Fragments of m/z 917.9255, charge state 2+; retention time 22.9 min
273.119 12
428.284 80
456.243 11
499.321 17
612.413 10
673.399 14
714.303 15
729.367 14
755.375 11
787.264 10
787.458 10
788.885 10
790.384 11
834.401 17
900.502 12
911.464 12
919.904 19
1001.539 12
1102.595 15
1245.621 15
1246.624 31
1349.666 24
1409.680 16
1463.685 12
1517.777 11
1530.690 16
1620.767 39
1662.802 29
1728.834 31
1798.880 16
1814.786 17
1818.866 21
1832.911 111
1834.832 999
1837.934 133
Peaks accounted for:
673.40: y6
787.26: b8-H2O
1246.62: y11
1662.80: y15
1834.83: parent
Match: GDSDVDSELEDRVDGVK
Confidence: 60%

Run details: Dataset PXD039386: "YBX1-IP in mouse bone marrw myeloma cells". Material from Mus musculus was analysed. Proteins interacting with YBX1 were immunoprecipitated from total lysate of mouse bone marrow myeloma cells using a YBX1 antibody and identified by mass spectrometry. Experimental condition: material: bone marrow myeloma cells; treatment: immunoprecipitation with anti-YBX1 antibody; extract: YBX1 immunoprecipitate, in-gel trypsin digest. Proteins were cut into peptides with trypsin. The instrument in this experiment was Q Exactive HF; ions were fragmented by CID.